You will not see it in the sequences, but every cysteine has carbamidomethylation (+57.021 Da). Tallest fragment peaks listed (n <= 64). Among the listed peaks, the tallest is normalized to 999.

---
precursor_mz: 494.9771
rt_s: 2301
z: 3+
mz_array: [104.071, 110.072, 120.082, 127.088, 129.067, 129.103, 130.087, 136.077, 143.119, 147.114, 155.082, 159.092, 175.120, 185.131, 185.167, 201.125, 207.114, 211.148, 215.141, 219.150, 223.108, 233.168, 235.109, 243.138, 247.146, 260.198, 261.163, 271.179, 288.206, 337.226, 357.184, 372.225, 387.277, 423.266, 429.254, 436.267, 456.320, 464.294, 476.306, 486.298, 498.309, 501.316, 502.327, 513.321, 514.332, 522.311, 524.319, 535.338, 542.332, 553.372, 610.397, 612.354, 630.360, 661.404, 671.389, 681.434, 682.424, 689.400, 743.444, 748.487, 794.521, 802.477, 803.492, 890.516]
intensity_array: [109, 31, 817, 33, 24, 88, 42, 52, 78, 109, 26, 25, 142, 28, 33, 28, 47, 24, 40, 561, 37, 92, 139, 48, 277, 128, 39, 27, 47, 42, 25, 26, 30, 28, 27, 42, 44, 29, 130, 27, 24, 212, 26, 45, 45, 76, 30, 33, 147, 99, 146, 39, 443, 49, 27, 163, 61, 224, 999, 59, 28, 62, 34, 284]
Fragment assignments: y1 +K (147.11), y4 +PLV (456.32), y5 +P (553.37), y6 +G (610.40), y7 +A (681.43), y8 +L (794.52), b2 +K(+14.02)Q (271.18), b4 +GT (429.25), b5 +I (542.33), b6 +F (689.40), b7 +L (802.48), y1-H2O (129.10), y1-NH3 (130.09), b2-H2O^2+ (127.09), b5-H2O (524.32), b6-H2O (671.39), a6 (661.40), imm(F) (120.08)
Best match: K(+14.02)QGTIFLAGPPLVK, probability 90%
Formula: C71H119N17O17; Cleavages seen: 9 of 13; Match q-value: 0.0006; Organism: Homo sapiens; Order taken from the database: K1-Q2, G3-T4, P11-V13

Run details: This one is from Homo sapiens. Experimental condition: material: kidney biopsy, formalin-fixed paraffin-embedded; clinical group: focal segmental glomerulosclerosis (children). The proteins underwent trypsin digestion. The instrument was Q Exactive HF, and the fragmentation method was HCD.